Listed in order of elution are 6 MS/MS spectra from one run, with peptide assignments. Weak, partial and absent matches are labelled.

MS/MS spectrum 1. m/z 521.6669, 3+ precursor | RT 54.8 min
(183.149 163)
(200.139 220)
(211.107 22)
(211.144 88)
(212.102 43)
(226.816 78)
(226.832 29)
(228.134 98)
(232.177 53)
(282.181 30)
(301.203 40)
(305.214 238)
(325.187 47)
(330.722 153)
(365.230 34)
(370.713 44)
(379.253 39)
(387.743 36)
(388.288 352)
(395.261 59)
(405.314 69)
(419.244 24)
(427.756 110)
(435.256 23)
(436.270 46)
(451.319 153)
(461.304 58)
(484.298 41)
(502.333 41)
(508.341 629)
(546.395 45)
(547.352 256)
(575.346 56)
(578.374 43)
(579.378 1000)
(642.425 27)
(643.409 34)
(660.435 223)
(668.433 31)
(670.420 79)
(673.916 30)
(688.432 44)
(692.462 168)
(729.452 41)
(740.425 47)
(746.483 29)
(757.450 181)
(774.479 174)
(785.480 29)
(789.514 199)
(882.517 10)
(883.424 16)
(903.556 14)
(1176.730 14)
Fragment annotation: 451.32: y1+, 508.34: y2+, 579.38: y3+, 692.46: y4+, 789.51: y5+, 395.26: y5++, 903.56: y6+, 668.43: y7++, 228.13: b2+, 660.44: b3+, 330.72: b3++, 774.48: b4+, 387.74: b4++, 436.27: b5++, 211.11: b2-NH3+, 642.43: b3-H2O+, 643.41: b3-NH3+, 757.45: b4-NH3+, 427.76: b5-NH3++, 484.30: b6-NH3++, 200.14: a2+, 746.48: a4+, 183.15: PL-CO internal, 211.14: PL internal, 212.10: NP internal, 282.18: PLA internal, 325.19: NPL internal, 546.40: LK[TMTpro] internal, 547.35: K[TMTpro]N internal, 305.21: tag ion
Proposed peptide: NLK[TMTpro]NPLAGK[TMTpro] 99%

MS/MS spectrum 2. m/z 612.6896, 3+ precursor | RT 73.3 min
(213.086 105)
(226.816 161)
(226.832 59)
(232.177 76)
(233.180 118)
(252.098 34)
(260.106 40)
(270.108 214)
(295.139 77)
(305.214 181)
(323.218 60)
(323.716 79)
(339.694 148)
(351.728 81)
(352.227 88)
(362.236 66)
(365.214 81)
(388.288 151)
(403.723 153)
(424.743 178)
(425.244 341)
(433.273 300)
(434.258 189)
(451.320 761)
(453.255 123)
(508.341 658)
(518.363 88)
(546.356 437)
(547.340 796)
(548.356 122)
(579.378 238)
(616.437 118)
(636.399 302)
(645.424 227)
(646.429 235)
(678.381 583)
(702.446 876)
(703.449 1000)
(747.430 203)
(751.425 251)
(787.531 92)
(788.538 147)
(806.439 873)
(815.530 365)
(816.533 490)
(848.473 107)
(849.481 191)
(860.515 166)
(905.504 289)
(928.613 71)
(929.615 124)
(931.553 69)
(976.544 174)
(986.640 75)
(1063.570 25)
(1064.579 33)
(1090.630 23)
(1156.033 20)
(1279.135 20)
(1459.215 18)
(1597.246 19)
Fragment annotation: 451.32: y1+, 747.43: y4+, 860.52: y5+, 931.55: y6+, 434.26: b1+, 547.34: b2+, 678.38: b3+, 806.44: b4+, 905.50: b5+, 976.54: b6+, 305.21: tag ion
Proposed peptide: [TMTpro]-EIMQVALN[Ammonia-loss]QAK[TMTpro] 45%; or [TMTpro]-EIMQVALNQ[Ammonia-loss]AK[TMTpro] 25%
The site of the modification is ambiguous.

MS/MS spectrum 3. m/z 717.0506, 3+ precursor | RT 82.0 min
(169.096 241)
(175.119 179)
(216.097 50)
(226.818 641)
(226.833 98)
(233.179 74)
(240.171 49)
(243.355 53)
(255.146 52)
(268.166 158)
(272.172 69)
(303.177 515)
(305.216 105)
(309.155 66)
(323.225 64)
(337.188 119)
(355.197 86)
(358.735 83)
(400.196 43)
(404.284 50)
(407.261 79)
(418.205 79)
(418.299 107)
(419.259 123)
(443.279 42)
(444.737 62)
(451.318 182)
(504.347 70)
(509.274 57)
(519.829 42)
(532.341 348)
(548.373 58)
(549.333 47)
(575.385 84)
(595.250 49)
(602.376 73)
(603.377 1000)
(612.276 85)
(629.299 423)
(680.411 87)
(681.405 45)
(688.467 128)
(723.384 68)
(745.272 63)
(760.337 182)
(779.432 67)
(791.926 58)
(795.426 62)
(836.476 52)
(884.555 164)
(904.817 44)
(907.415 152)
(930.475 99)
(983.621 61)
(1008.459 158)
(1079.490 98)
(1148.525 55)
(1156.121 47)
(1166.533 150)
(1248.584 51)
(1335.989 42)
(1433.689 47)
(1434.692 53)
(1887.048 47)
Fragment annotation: 175.12: y1+, 303.18: y2+, 418.21: y3+, 629.30: y5+, 760.34: y6+, 907.42: y7+, 1008.46: y8+, 1079.49: y9+, 1166.53: y10+, 1433.69: y13+, 419.26: b1+, 532.34: b2+, 603.38: b3+, 884.56: b6+, 983.62: b7+, 400.20: y3-H2O+, 612.28: y5-NH3+, 1148.53: y10-H2O+, 1248.58: y11-NH3+, 504.35: a2+, 575.39: a3+, 169.10: PA internal, 268.17: PAV internal, 355.20: PAVS internal, 305.22: tag ion, 1434.69: y13+ 13C
Proposed peptide: [TMTpro]-NLAIPAVSATFMPNN[Deamidated]QR 95%

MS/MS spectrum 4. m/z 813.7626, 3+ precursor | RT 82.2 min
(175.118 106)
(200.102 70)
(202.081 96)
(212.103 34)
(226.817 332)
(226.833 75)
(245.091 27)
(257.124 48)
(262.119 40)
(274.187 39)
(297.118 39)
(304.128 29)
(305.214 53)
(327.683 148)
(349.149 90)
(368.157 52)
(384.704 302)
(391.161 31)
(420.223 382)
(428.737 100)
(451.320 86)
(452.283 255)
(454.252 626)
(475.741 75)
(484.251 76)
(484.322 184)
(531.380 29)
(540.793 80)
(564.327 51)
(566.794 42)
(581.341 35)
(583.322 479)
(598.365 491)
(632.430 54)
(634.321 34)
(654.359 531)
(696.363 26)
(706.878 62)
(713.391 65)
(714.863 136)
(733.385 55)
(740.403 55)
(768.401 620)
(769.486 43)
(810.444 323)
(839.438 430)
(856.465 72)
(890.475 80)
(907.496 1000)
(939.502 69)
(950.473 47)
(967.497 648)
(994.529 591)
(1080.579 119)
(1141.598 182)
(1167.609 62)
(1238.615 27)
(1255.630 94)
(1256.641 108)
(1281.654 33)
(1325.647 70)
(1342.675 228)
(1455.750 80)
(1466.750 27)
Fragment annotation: 175.12: y1+, 274.19: y2+, 484.32: y4+, 598.37: y5+, 713.39: y6+, 810.44: y7+, 452.28: b1+, 583.32: b2+, 654.36: b3+, 768.40: b4+, 839.44: b5+, 967.50: b6+, 1080.58: b7+, 1167.61: b8+, 1281.65: b9+, 581.34: y5-NH3+, 696.36: y6-NH3+, 950.47: b6-NH3+, 740.40: a4+, 939.50: a6+, 200.10: AQ internal, 202.08: SN internal, 212.10: NP internal, 257.12: ANA internal, 262.12: NF internal, 349.15: SNF internal, 305.21: tag ion
Proposed peptide: [TMTpro]-FMANAQISNFSP[Oxidation]PDNPIVR picked at isotope +1 90%

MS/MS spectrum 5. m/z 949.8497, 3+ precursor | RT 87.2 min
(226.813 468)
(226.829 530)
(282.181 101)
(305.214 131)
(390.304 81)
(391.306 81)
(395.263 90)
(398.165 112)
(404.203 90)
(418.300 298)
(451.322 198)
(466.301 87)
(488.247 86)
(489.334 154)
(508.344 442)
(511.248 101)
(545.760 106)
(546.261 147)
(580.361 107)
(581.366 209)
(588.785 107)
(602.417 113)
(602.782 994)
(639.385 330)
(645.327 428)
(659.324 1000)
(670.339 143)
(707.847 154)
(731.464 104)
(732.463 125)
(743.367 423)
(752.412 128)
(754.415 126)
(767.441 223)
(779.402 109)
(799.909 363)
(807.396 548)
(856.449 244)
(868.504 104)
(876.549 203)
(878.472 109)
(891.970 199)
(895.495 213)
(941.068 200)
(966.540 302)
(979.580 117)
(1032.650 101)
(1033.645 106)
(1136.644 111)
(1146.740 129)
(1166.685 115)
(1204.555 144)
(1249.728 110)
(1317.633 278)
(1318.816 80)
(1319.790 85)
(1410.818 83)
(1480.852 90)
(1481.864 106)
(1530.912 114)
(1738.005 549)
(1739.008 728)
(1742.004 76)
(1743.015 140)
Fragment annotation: 451.32: y1+, 508.34: y2+, 639.39: y3+, 767.44: y4+, 895.50: y5+, 966.54: y6+, 1136.64: y8+, 1249.73: y9+, 1530.91: y12+, 670.34: b3+, 807.40: b4+, 404.20: b4++, 488.25: b6++, 545.76: b7++, 1204.56: b8+, 602.78: b8++, 1317.63: b9+, 659.32: b9++, 707.85: b10++, 743.37: b11++, 799.91: b12++, 856.45: b13++, 891.97: b14++, 878.47: y5-NH3+, 779.40: a4+, 282.18: IPA internal, 395.26: IPAI internal, 398.17: PADN internal, 466.30: PAILA internal, 511.25: PADNI internal, 305.21: tag ion
Proposed peptide: [TMTpro]-DYSHPADNIPAILAVAQQMGK[TMTpro] 99%

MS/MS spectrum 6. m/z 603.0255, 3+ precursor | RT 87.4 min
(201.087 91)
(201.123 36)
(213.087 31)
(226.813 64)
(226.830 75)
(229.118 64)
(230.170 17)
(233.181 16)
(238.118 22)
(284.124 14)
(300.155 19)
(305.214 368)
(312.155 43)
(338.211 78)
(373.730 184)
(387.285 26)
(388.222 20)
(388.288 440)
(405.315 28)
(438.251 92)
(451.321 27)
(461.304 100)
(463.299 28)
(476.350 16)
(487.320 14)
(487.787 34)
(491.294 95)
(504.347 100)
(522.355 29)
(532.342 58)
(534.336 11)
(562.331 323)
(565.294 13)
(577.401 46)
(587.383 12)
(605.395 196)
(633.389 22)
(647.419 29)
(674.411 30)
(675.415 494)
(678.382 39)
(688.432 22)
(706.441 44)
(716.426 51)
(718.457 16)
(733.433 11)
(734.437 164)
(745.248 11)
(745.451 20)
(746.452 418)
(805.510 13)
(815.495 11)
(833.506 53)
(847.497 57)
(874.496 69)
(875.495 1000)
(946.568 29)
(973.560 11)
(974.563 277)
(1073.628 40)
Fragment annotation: 451.32: y1+, 522.36: y2+, 605.40: y3+, 734.44: y4+, 833.51: y5+, 491.29: b1+, 562.33: b2+, 675.42: b3+, 746.45: b4+, 875.50: b5+, 974.56: b6+, 1073.63: b7+, 504.35: y2-H2O+, 587.38: y3-H2O+, 716.43: y4-H2O+, 815.50: y5-H2O+, 463.30: a1+, 534.34: a2+, 647.42: a3+, 718.46: a4+, 847.50: a5+, 946.57: a6+, 201.09: AE internal, 201.12: EV-CO internal, 213.09: ET[Dehydrated] internal, 229.12: EV internal, 284.12: ET[Dehydrated]A internal, 300.16: AEV internal, 312.16: VET[Dehydrated] internal, 305.21: tag ion
Proposed peptide: [TMTpro]-WALAEVVET[Dehydrated]AK[TMTpro] 80%

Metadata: Proteolysis was carried out with trypsin. Run on Orbitrap Fusion Lumos.